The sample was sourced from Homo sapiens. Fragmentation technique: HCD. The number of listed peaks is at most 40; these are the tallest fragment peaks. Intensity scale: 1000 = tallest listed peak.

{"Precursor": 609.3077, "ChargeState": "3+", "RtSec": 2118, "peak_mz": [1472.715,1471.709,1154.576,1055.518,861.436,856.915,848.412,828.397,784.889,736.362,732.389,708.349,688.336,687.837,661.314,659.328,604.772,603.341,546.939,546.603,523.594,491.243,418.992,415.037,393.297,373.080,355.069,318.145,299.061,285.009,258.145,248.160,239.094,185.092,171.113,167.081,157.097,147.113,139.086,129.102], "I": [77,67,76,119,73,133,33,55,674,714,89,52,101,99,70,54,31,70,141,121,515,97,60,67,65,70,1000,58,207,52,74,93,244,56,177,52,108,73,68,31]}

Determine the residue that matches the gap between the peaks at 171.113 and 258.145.
Gap 87.032: serine (S), residue mass 87.032.

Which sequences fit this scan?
{"IGSPPGYVGHEEGGQLTK": "confident"}

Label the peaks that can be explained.
y1-H2O+ 129.10
y1+ 147.11
int(VG) 157.10
int(SP-H2O) 167.08
b2+ 171.11
int(SP) 185.09
y2+ 248.16
b3+ 258.15
int(PGY) 318.15
y15+++ 523.59
y6+ 603.34
y12++ 659.33
y13++ 687.84
y13++ isotope 688.34
y7+ 732.39
y14++ 736.36
y15++ 784.89
y16++ 828.40
y17++ 856.92
y8+ 861.44
y10+ 1055.52
y11+ 1154.58
y14+ 1471.71
y14+ isotope 1472.72